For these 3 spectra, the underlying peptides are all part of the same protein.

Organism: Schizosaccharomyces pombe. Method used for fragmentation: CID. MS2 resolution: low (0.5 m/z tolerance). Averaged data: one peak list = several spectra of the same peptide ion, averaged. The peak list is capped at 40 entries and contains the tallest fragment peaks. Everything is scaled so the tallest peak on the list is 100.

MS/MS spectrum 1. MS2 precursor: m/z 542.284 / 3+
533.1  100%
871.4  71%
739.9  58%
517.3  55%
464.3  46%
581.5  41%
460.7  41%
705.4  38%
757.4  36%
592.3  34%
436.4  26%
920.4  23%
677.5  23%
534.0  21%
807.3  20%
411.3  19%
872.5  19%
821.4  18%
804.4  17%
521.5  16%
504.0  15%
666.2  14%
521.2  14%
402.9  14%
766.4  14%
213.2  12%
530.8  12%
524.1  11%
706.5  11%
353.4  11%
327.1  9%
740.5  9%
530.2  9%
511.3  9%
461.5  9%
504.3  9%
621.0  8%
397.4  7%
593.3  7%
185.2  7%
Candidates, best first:
#1 DPHTQEIVLQGLM[Oxidation]K (99%)
Peak annotations: 464.3 -> y4; 592.3 -> y5; 705.4 -> y6; 353.4 -> y6^2+; 804.4 -> y7; 402.9 -> y7^2+; 524.1 -> y9^2+; 504.0 -> y13^3+; 213.2 -> b2; 821.4 -> b7; 411.3 -> b7^2+; 920.4 -> b8; 460.7 -> b8^2+; 517.3 -> b9^2+; 581.5 -> b10^2+; 666.2 -> b12^2+; 739.9 -> b13^2+; 185.2 -> a2; 593.3 -> y5 isotope; 706.5 -> y6 isotope

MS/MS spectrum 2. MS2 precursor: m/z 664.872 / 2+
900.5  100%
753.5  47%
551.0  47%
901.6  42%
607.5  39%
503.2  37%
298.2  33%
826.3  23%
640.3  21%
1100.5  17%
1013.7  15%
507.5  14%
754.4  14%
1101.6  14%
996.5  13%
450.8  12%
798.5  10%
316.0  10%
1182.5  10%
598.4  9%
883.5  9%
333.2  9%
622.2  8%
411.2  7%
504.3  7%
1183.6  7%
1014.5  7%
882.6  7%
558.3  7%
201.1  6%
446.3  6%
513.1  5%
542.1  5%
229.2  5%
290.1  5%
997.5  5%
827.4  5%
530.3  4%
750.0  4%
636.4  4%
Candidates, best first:
#1 DLSIFIHGLWK (99%)
Peak annotations: 333.2 -> y2; 446.3 -> y3; 503.2 -> y4; 640.3 -> y5; 753.5 -> y6; 900.5 -> y7; 450.8 -> y7^2+; 1013.7 -> y8; 507.5 -> y8^2+; 1100.5 -> y9; 551.0 -> y9^2+; 607.5 -> y10^2+; 229.2 -> b2; 316.0 -> b3; 826.3 -> b7; 883.5 -> b8; 996.5 -> b9; 1182.5 -> b10; 622.2 -> y5-18; 598.4 -> y10-18^2+; 298.2 -> b3-18; 411.2 -> b4-18; 558.3 -> b5-18; 201.1 -> a2; 798.5 -> a7; 504.3 -> y4 isotope; 754.4 -> y6 isotope; 827.4 -> b7 isotope; 901.6 -> y7 isotope; 997.5 -> b9 isotope; 1101.6 -> y9 isotope; 1183.6 -> b10 isotope

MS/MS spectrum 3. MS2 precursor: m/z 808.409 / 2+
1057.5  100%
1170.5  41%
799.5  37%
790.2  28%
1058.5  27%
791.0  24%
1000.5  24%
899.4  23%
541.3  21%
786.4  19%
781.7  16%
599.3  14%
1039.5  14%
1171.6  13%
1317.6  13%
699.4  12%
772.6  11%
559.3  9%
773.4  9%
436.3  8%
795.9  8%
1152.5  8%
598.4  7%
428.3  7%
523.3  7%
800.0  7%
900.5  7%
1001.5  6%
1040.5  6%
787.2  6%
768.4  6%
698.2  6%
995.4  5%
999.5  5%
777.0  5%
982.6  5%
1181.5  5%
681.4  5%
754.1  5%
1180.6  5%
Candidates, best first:
#1 GPGSFLGTSNVYFAAK (99%)
Peak annotations: 436.3 -> y4; 599.3 -> y5; 899.4 -> y8; 1000.5 -> y9; 1057.5 -> y10; 1170.5 -> y11; 1317.6 -> y12; 559.3 -> b6; 1180.6 -> b12; 681.4 -> y6-17; 982.6 -> y9-18; 1039.5 -> y10-18; 428.3 -> b5-18; 541.3 -> b6-18; 598.4 -> b7-18; 699.4 -> b8-18; 786.4 -> b9-18; 999.5 -> b11-18; 799.5 -> precursor-18^2+; 1001.5 -> y9 isotope; 1058.5 -> y10 isotope; 1171.6 -> y11 isotope

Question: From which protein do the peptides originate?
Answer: Probable nicotinate phosphoribosyltransferase (SPAC1486.06, Q9UTK3).

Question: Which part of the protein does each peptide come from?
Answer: DLSIFIHGLWK (109-119), DPHTQEIVLQGLMK (177-190), GPGSFLGTSNVYFAAK (197-212).

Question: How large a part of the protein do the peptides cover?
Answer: They account for 41 of the protein's 410 residues (10%).